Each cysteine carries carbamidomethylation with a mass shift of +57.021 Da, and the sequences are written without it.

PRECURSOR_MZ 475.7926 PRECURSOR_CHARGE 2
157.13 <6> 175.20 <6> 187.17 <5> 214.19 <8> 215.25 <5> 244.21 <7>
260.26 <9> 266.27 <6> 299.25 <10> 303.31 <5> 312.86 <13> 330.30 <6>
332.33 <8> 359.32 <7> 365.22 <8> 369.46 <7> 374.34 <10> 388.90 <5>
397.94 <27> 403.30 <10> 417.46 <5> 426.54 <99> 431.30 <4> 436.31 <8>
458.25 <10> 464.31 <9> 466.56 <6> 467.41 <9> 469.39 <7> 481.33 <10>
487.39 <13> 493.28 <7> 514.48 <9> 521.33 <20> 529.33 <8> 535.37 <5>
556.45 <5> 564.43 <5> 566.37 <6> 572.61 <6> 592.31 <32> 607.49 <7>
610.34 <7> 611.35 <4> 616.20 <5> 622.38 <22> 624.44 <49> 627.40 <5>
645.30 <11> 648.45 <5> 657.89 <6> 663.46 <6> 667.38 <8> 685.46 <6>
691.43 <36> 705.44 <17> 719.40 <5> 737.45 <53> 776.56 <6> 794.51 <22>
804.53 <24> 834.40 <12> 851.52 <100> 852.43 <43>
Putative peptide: VGGIHQVLK, probability 99%
Modifications: none; Molecular formula: C43H75N13O11; Monoisotopic mass: 949.5709 Da; Precursor mass error: -0.3 ppm; Explained intensity: 65%
Ion assignments: 260.26 y2, 359.32 y3, 487.39 y4, 244.21 y4^2, 624.44 y5, 312.86 y5^2, 737.45 y6, 794.51 y7, 397.94 y7^2, 851.52 y8, 426.54 y8^2, 157.13 b2, 214.19 b3, 464.31 b5, 592.31 b6, 691.43 b7, 804.53 b8, 469.39 y4-H2O, 607.49 y5-NH3, 299.25 a4, 436.31 a5, 663.46 a7, 852.43 y8 isotope

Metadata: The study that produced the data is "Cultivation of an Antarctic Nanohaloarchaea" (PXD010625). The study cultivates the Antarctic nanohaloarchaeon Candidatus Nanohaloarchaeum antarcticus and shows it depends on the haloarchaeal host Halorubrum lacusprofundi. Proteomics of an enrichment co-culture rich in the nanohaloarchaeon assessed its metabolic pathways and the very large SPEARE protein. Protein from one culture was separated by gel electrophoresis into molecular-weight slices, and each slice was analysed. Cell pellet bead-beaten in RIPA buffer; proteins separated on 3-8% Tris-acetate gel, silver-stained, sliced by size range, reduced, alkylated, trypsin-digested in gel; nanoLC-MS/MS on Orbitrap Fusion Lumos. Conditions of this sample: run type: fraction series; organism: Candidatus Nanohaloarchaeum antarcticus with Halorubrum lacusprofundi (enrichment co-culture); material: cells (whole cell protein extract); extract: SDS-PAGE gel slice, in-gel trypsin digest; fraction: gel slice 95-175 kDa. Protease used: trypsin. These spectra were measured on Orbitrap Fusion Lumos. Expect fragment mass errors of up to 0.5 m/z.